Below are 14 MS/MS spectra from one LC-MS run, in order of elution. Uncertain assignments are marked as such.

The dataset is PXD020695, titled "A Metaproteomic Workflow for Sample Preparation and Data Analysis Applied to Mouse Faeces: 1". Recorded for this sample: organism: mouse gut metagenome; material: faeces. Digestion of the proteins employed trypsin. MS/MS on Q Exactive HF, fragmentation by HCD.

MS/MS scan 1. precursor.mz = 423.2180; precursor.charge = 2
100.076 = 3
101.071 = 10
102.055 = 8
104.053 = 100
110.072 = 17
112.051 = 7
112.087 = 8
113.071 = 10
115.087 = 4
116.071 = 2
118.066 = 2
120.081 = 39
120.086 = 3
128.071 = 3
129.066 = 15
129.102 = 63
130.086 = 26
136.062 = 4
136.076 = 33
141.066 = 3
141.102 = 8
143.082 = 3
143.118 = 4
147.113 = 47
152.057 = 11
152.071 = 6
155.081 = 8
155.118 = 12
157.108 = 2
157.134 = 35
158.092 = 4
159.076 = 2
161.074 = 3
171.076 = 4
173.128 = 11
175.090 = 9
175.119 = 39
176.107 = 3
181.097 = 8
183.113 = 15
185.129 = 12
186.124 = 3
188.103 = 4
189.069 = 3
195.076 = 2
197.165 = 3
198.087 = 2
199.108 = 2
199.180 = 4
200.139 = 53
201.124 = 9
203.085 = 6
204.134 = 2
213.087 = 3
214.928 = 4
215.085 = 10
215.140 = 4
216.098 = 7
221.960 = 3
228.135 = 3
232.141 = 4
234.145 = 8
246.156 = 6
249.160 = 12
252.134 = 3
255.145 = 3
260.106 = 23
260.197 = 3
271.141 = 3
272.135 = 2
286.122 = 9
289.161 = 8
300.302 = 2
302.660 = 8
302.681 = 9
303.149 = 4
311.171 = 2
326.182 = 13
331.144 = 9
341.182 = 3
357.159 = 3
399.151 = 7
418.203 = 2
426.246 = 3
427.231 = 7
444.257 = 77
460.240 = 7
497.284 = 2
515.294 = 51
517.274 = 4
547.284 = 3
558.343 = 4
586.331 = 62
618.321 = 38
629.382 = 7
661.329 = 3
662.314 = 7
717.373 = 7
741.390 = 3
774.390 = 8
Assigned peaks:
  175.12 y1 +R
  246.16 y2 +A
  444.26 y4 +PT
  515.29 y5 +A
  586.33 y6 +A
  717.37 y7 +M
  774.39 y8 +G
  129.07 b2 +AG
  260.11 b3 +M
  331.14 b4 +A
  157.11 y1-H2O
  158.09 y1-NH3
  426.25 y4-H2O
  427.23 y4-NH3
  497.28 y5-H2O
  101.07 a2
  303.15 a4
  341.18 int(AAPT)
  104.05 immonium M
  112.09 immonium R-NH3
Leading candidate: AGMAAPTAR - high
Molecular formula: C34H60N12O11S; Intensity explained: 37%; Observed mass: 844.421 Da

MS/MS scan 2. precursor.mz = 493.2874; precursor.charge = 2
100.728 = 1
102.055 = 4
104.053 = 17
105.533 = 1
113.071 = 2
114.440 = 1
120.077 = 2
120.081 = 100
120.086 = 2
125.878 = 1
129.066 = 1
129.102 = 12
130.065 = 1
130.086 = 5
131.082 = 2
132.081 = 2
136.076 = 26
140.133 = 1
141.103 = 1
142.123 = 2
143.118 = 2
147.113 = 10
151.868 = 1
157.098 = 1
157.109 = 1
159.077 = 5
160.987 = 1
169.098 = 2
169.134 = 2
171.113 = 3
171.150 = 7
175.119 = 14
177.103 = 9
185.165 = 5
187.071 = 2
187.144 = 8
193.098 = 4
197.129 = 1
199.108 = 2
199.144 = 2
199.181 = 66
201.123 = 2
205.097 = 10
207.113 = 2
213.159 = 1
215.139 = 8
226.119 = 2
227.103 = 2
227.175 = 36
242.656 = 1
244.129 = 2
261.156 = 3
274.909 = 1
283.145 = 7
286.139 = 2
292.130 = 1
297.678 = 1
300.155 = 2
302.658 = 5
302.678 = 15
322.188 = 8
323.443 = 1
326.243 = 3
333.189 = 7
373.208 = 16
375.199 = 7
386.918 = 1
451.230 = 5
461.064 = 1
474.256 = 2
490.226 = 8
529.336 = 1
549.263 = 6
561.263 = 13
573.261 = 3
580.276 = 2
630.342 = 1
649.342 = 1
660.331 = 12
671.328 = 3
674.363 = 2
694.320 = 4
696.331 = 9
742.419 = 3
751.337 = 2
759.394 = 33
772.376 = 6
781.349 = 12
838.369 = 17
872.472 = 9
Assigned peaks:
  147.11 y1 +K
  261.16 y2 +N
  375.20 y3 +N
  490.23 y4 +D
  561.26 y5 +A
  660.33 y6 +V
  759.39 y7 +V
  227.18 b2 +IL
  326.24 b3 +V
  129.10 y1-H2O
  130.09 y1-NH3
  244.13 y2-NH3
  199.18 a2
  286.14 int(VAD)
Leading candidate: ILVVADNNK - very high
Molecular formula: C43H76N12O14; Intensity explained: 33%; Observed mass: 984.560 Da

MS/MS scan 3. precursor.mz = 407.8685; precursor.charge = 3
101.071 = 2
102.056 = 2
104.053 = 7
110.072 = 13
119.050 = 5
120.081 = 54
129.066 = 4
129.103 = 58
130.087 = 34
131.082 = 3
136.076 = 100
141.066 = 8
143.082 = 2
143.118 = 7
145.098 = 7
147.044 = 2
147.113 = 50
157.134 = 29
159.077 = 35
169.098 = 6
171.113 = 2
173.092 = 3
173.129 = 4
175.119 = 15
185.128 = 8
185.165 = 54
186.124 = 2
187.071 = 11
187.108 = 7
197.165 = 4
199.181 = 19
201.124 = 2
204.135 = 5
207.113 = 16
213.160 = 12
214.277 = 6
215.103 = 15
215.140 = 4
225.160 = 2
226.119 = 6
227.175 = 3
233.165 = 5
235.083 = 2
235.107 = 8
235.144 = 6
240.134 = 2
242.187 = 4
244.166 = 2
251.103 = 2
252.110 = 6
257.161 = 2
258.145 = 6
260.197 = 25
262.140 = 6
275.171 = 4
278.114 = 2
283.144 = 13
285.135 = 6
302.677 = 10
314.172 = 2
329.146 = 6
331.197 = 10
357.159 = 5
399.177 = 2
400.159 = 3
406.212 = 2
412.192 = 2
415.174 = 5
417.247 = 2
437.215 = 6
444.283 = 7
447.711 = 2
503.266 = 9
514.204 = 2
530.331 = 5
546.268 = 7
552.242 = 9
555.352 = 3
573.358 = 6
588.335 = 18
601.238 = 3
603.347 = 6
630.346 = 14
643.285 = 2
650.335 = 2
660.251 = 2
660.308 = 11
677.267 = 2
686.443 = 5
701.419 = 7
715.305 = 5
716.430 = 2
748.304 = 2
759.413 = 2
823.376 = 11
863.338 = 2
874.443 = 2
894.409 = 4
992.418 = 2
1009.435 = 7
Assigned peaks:
  147.11 y1 +K
  262.14 y2 +D
  546.27 y4 +HF
  660.31 y5 +N
  823.38 y6 +Y
  412.19 y6++
  894.41 y7 +A
  447.71 y7++
  1009.44 y8 +D
  213.16 b2 +IV
  129.10 y1-H2O
  130.09 y1-NH3
  643.29 y5-NH3
  992.42 y8-NH3
  185.17 a2
  399.18 int(NHF)
  400.16 int(HFD)
  415.17 int(YNH)
  514.20 int(NHFD)
  110.07 immonium H
  120.08 immonium F
  136.08 immonium Y
Leading candidate: IVDAYNHFDK - high
Molecular formula: C56H80N14O17; Intensity explained: 47%; Observed mass: 1220.584 Da

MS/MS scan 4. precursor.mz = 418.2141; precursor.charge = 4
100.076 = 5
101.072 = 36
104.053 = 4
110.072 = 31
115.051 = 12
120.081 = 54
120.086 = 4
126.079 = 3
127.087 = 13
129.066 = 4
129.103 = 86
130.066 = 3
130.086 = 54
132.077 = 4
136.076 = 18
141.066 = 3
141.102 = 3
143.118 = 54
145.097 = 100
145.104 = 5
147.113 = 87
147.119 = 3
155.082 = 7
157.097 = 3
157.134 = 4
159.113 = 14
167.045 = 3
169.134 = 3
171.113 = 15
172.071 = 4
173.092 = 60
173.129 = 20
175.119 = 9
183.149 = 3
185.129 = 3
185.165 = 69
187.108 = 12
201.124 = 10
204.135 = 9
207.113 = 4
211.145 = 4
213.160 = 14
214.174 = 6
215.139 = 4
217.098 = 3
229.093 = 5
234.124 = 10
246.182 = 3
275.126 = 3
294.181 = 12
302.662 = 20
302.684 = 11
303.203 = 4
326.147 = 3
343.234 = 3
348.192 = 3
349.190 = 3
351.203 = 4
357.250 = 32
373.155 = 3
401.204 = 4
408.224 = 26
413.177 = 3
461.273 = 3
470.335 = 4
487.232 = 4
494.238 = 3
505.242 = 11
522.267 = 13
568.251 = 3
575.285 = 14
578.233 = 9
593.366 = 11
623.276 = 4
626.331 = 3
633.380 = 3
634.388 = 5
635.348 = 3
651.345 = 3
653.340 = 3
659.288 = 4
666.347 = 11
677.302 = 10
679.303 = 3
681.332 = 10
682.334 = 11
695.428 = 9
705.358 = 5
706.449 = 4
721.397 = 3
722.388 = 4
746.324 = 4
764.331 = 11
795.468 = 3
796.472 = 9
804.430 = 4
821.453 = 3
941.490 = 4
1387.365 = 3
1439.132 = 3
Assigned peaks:
  147.11 y1 +K
  294.18 y2 +F
  351.20 y3 +G
  408.22 y4 +G
  522.27 y5 +N
  635.35 y6 +I
  722.39 y7 +S
  821.45 y8 +V
  173.09 b2 +TA
  129.10 y1-H2O
  130.09 y1-NH3
  505.24 y5-NH3
  705.36 y7-NH3
  804.43 y8-NH3
  941.49 y9-NH3
  155.08 b2-H2O
  145.10 a2
  229.09 int(NGG)
  110.07 immonium H
  120.08 immonium F
Leading candidate: TAVSTDHHVSINGGFK - very high
Molecular formula: C72H112N22O24; Intensity explained: 46%; Observed mass: 1668.827 Da

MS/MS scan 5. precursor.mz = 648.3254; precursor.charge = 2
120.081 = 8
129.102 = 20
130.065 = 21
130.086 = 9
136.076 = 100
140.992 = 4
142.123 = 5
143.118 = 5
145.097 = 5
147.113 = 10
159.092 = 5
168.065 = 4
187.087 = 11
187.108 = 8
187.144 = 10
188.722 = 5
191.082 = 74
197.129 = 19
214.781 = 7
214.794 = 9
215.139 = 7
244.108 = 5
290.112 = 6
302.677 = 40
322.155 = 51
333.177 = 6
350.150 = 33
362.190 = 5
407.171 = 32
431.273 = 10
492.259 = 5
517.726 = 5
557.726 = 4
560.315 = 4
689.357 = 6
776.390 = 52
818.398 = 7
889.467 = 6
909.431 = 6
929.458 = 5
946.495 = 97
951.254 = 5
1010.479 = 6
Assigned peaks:
  147.11 y1 +K
  431.27 y3 +QR
  560.32 y4 +E
  689.36 y5 +E
  776.39 y6 +S
  889.47 y7 +I
  946.50 y8 +G
  350.15 b2 +YW
  407.17 b3 +G
  129.10 y1-H2O
  130.09 y1-NH3
  322.16 a2
  244.11 int(WG)
  136.08 immonium Y
  159.09 immonium W
Leading candidate: YWGISEEQRK - very high
Molecular formula: C58H86N16O18; Intensity explained: 60%; Observed mass: 1294.636 Da

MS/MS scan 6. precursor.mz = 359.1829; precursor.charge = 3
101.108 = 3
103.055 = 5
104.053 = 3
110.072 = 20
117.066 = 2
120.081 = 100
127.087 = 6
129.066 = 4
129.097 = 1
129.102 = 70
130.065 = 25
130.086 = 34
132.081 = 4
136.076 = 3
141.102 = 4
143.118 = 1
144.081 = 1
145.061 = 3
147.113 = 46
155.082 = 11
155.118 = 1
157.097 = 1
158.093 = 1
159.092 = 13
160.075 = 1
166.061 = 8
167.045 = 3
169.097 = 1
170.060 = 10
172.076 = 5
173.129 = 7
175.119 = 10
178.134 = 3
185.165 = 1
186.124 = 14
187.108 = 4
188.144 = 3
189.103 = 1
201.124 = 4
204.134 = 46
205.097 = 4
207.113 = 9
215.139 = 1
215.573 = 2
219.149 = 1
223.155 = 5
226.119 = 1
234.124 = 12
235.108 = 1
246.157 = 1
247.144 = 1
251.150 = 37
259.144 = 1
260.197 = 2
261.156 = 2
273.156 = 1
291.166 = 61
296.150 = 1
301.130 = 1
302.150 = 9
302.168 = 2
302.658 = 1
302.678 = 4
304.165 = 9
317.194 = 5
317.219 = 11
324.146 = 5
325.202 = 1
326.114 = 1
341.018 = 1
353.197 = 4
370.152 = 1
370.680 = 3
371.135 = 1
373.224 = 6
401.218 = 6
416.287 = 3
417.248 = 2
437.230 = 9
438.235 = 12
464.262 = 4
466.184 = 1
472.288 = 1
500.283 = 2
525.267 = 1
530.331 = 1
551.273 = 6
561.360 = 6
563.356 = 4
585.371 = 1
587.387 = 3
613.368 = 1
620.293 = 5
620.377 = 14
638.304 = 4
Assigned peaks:
  147.11 y1 +K
  204.13 y2 +G
  291.17 y3 +S
  438.24 y4 +F
  525.27 y5 +S
  251.15 b2 +LH
  437.23 b3 +W
  551.27 b4 +N
  638.30 b5 +S
  129.10 y1-H2O
  130.09 y1-NH3
  186.12 y2-H2O
  187.11 y2-NH3
  273.16 y3-H2O
  620.29 b5-H2O
  223.16 a2
  117.07 int(SG-CO)
  145.06 int(SG)
  207.11 int(SF-CO)
  235.11 int(SF)
  296.15 int(HW-CO)
  301.13 int(WN)
  324.15 int(HW)
  101.11 immonium K
  110.07 immonium H
  120.08 immonium F
  159.09 immonium W
Leading candidate: LHWNSFSGK - very high
Molecular formula: C50H70N14O13; Intensity explained: 66%; Observed mass: 1074.527 Da

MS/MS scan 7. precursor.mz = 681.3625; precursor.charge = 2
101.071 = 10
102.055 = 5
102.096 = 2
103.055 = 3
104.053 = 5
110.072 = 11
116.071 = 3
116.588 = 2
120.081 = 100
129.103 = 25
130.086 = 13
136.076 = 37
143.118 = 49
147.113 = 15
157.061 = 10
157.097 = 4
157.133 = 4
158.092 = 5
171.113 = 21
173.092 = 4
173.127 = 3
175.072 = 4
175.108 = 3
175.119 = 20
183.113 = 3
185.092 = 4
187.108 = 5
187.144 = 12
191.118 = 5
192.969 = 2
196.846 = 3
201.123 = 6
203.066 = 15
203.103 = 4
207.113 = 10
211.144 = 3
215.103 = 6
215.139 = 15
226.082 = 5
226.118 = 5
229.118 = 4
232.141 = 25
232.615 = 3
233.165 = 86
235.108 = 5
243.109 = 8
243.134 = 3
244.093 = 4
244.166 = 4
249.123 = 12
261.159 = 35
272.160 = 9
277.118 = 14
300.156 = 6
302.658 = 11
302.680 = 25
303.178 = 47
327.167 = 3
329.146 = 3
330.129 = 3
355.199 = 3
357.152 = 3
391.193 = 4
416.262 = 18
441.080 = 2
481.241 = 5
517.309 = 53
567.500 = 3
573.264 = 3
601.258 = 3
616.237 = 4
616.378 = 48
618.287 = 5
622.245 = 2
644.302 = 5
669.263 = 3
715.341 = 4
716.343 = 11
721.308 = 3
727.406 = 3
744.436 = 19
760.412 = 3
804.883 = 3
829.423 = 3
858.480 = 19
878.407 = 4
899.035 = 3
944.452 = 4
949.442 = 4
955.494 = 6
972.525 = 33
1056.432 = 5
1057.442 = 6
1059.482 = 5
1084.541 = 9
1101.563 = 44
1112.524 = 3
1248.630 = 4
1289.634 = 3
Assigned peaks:
  147.11 y1 +K
  744.44 y6
  858.48 y7 +N
  972.53 y8 +N
  1248.63 y10 +FE
  261.16 b2 +IF
  618.29 b5 +ENN
  1101.56 b9
  129.10 y1-H2O
  130.09 y1-NH3
  727.41 y6-NH3
  955.49 y8-NH3
  601.26 b5-NH3
  1084.54 b9-NH3
  233.17 a2
  357.15 int(QNN)
  101.07 immonium Q
  102.06 immonium E
  120.08 immonium F
Leading candidate: IFENNKIQNNK - high
Molecular formula: C59H96N18O19; Intensity explained: 39%; Observed mass: 1360.710 Da

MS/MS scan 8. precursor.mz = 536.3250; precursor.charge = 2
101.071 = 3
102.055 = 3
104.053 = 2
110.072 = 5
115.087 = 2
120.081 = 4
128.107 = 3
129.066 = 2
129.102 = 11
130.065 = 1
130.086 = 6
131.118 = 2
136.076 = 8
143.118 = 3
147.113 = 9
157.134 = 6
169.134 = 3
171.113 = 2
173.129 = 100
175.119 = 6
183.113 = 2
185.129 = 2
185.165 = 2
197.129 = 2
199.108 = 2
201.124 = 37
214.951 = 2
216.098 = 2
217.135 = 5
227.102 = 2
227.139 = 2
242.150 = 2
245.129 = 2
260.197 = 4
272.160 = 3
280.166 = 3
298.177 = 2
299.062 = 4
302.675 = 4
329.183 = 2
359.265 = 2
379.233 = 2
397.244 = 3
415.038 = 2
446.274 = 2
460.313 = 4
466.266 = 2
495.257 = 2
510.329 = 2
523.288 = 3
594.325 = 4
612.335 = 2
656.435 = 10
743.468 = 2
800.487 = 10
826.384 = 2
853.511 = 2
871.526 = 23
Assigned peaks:
  147.11 y1 +K
  260.20 y2 +I
  359.27 y3 +V
  460.31 y4 +T
  656.44 y6 +PV
  743.47 y7 +S
  800.49 y8 +G
  871.53 y9 +A
  201.12 b2 +SL
  272.16 b3 +A
  329.18 b4 +G
  612.34 b7 +SPV
  129.10 y1-H2O
  130.09 y1-NH3
  853.51 y9-H2O
  183.11 b2-H2O
  495.26 b6-H2O
  594.33 b7-H2O
  173.13 a2
  101.07 int(AG-CO)
  129.07 int(AG)
  157.13 int(LA-CO)
  169.13 int(PV-CO)
  185.13 int(LA)
  197.13 int(PV)
  216.10 int(AGS)
  242.15 int(LAG)
  280.17 int(PVT-H2O)
  298.18 int(PVT)
  397.24 int(PVTV)
  510.33 int(PVTVI)
Leading candidate: SLAGSPVTVIK - very high
Molecular formula: C48H86N12O15; Intensity explained: 78%; Observed mass: 1070.635 Da

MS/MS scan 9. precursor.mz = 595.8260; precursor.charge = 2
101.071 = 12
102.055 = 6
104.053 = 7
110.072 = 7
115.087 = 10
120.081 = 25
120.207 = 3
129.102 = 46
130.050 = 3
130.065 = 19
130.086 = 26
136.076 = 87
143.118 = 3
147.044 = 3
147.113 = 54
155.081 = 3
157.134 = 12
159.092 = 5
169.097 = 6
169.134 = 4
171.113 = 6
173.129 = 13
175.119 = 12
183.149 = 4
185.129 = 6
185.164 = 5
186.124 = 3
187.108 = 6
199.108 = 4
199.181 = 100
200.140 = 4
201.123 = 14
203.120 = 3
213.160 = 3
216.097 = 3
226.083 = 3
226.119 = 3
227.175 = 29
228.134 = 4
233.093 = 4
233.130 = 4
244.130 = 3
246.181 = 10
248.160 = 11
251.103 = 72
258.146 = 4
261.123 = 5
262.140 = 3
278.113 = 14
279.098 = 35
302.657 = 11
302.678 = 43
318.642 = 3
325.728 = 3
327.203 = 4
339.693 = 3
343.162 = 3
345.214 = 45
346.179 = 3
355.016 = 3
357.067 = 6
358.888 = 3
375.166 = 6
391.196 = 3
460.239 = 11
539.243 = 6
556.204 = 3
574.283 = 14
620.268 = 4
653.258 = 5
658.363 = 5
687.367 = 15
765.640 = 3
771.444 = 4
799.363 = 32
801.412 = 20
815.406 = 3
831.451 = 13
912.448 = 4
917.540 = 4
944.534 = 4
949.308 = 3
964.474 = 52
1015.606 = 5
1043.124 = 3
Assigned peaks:
  147.11 y1 +K
  248.16 y2 +T
  345.21 y3 +P
  460.24 y4 +D
  574.28 y5 +N
  687.37 y6 +L
  801.41 y7 +N
  964.47 y8 +Y
  227.18 b2 +LI
  129.10 y1-H2O
  130.09 y1-NH3
  327.20 y3-H2O
  199.18 a2
  171.11 int(PT-CO)
  199.11 int(PT)
  200.14 int(NL-CO)
  228.13 int(NL)
  278.11 int(YN)
  343.16 int(LND)
  391.20 int(IYN)
  136.08 immonium Y
Leading candidate: LIYNLNDPTK - very high
Molecular formula: C54H87N13O17; Intensity explained: 51%; Observed mass: 1189.637 Da

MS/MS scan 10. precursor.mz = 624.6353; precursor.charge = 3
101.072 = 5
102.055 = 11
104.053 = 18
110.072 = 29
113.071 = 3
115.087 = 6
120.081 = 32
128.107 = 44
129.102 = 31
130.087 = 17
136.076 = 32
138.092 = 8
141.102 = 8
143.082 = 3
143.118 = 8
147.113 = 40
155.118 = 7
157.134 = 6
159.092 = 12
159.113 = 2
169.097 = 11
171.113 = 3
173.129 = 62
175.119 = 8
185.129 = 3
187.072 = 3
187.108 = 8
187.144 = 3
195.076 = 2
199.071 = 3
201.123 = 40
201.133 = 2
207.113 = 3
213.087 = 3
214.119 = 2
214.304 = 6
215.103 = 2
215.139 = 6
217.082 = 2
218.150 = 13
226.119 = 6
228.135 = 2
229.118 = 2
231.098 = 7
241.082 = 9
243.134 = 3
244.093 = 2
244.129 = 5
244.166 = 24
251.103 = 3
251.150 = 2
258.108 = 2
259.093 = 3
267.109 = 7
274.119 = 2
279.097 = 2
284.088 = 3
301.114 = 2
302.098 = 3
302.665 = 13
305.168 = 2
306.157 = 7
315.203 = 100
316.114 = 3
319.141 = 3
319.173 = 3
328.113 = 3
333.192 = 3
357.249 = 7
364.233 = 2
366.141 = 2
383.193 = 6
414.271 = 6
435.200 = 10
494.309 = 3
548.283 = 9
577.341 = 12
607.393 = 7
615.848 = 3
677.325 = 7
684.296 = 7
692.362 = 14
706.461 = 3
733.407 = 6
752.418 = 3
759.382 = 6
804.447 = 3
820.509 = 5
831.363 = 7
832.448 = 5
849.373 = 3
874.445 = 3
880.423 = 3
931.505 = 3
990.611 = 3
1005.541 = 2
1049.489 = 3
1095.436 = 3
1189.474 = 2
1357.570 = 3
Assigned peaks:
  147.11 y1 +K
  218.15 y2 +A
  315.20 y3 +P
  414.27 y4 +V
  577.34 y5 +Y
  692.36 y6 +D
  880.42 y8 +GM
  201.12 b2 +VT
  1049.49 b10
  129.10 y1-H2O
  130.09 y1-NH3
  173.13 a2
  141.10 int(PA-CO)
  169.10 int(PA)
  215.14 int(EL-CO)
  243.13 int(EL)
  251.10 int(DY-CO)
  267.11 int(HE)
  279.10 int(DY)
  284.09 int(EDG-H2O)
  302.10 int(EDG)
  306.16 int(PAH)
  435.20 int(PAHE)
  548.28 int(PAHEL)
  677.33 int(PAHELE)
  102.06 immonium E
  104.05 immonium M
  110.07 immonium H
  136.08 immonium Y
Leading candidate: VTPAHELEDGMDYVPAK - very high
Molecular formula: C82H126N20O28S; Intensity explained: 57%; Observed mass: 1870.884 Da

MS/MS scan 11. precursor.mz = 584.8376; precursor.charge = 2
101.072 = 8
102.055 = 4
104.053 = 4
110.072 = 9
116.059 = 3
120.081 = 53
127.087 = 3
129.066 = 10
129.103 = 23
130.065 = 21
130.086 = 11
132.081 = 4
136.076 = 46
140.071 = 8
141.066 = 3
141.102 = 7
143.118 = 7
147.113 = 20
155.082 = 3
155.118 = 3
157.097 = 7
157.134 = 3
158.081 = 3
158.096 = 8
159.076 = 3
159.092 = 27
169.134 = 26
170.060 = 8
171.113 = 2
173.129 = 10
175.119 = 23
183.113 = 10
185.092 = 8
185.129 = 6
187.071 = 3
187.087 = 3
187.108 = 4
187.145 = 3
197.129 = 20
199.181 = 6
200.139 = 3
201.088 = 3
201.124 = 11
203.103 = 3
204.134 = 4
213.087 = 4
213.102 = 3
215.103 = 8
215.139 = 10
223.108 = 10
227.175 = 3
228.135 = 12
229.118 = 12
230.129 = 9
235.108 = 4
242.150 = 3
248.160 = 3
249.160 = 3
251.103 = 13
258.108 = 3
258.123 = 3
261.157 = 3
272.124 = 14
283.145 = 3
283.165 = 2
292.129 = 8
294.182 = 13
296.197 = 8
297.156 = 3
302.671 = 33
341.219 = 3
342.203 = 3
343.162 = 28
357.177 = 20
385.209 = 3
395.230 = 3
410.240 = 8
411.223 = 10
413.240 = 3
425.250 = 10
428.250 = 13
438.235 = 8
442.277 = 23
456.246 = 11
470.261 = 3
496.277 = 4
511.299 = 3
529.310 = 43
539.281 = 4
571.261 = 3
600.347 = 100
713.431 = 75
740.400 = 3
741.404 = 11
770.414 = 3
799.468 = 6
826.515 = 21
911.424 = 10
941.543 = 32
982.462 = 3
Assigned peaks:
  175.12 y1 +R
  442.28 y4 +PGL
  529.31 y5 +S
  600.35 y6 +A
  713.43 y7 +L
  826.52 y8 +L
  941.54 y9 +D
  129.07 b2 +AG
  228.14 b3 +V
  343.16 b4 +D
  456.25 b5 +L
  425.25 y4-NH3
  511.30 y5-H2O
  438.24 b5-H2O
  101.07 a2
  200.14 a3
  428.25 a5
  272.12 int(GVD)
  342.20 int(DLL)
  385.21 int(GVDL)
  413.24 int(DLLA)
Leading candidate: AGVDLLASPGLR - very high
Molecular formula: C51H89N15O16; Intensity explained: 40%; Observed mass: 1167.661 Da

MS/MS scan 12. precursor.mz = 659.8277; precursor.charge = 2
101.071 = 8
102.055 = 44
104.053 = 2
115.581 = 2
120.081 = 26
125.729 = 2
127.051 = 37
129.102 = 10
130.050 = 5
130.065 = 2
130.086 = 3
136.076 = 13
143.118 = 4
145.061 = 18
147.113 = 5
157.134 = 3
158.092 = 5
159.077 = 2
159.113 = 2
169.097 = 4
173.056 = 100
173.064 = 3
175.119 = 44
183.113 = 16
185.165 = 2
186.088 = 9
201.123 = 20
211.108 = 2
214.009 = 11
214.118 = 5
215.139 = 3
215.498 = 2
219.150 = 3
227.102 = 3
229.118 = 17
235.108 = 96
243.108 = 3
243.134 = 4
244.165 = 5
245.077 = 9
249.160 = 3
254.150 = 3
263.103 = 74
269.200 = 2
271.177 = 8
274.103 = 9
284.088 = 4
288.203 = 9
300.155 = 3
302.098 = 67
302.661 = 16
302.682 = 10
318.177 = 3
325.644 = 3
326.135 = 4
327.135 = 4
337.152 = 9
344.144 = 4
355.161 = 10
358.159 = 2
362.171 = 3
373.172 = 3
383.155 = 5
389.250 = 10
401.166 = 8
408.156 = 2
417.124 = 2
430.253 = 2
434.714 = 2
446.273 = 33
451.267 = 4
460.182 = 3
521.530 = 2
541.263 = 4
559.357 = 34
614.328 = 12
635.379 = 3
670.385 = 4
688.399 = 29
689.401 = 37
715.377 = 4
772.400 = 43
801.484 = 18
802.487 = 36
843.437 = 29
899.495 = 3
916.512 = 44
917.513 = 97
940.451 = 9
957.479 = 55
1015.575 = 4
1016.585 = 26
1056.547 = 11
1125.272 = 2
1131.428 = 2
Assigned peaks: nothing assigned
Leading candidate: no peptide assigned
Observed mass: 1317.641 Da

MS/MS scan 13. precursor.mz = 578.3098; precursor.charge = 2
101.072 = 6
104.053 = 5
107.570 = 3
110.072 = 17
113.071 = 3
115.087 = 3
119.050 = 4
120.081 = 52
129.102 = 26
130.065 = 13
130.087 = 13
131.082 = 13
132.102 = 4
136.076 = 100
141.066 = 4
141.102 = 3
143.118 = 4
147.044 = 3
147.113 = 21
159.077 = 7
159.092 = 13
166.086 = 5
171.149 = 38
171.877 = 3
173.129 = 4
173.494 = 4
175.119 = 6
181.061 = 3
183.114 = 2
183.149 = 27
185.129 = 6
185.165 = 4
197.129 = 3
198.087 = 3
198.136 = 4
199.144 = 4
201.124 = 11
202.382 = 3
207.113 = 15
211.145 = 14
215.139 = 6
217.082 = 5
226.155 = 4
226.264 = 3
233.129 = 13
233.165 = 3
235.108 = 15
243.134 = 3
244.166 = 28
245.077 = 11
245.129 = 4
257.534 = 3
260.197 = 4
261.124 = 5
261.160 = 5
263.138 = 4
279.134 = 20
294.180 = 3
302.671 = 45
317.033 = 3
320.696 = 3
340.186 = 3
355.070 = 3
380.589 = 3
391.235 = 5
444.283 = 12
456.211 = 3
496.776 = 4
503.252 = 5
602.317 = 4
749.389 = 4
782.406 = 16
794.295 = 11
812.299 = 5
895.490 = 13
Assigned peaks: nothing assigned
Leading candidate: none found
Observed mass: 1154.605 Da

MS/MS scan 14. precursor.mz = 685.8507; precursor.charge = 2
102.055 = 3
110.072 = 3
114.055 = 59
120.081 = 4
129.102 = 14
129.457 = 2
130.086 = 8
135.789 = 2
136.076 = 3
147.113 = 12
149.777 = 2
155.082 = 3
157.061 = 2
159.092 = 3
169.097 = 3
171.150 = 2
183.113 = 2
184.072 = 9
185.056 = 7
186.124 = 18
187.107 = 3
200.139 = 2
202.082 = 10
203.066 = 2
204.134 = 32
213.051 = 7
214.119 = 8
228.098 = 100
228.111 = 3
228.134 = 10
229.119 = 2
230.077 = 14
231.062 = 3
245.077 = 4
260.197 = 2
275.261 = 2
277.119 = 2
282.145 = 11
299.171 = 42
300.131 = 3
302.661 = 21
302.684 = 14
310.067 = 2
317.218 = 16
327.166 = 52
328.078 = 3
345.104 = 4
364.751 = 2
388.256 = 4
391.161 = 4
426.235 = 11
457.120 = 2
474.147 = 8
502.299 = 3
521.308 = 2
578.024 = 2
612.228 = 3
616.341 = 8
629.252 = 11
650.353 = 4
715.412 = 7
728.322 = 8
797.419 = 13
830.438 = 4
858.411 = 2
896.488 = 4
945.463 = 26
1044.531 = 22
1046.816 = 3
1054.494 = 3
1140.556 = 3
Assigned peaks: nothing assigned
Leading candidate: not identified
Observed mass: 1369.687 Da